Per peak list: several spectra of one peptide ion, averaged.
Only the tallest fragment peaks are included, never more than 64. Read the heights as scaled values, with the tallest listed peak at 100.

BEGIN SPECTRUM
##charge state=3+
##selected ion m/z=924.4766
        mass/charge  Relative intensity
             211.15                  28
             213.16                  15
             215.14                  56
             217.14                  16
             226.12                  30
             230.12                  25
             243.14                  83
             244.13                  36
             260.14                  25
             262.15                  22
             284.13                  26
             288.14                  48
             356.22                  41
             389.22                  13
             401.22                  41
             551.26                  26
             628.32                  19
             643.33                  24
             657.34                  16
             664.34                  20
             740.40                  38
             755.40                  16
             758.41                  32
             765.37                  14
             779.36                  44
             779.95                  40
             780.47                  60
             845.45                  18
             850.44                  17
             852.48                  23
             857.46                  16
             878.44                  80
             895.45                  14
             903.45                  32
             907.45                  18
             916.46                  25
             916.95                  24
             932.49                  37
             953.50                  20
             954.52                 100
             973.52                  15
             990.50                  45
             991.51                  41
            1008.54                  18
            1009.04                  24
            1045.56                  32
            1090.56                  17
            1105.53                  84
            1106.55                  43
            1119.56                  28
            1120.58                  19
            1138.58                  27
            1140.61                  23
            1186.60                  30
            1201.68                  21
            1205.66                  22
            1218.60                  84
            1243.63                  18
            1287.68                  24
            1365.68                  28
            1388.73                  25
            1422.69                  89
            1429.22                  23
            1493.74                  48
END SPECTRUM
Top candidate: TWIGEAVAAAAADGVTFSVPVTPHTFR (0.90)
Mods: none
Chemical formula: C127H191N33O37
Calculated monoisotopic mass: 2770.4079 Da
Share of listed intensity explained: 16%
Cleavages seen: 8 of 26
Protein: Resolvase (resD, P06615)
Residues: 179-205
Species: Escherichia coli
Residues whose order the peaks leave open: T1-W2, G4-V15, S18-V19, V21-T22, P23-R27
Ions assigned: a2 (260.14); b2 (288.14); b3 (401.22); y5 (657.34); y7 (857.46); y8 (954.52); y10 (1140.61); y11 (1287.68); b15-H2O (1365.68); y12 (1388.73)

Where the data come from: organism=Escherichia coli. Tandem mass spectra were obtained by HCD.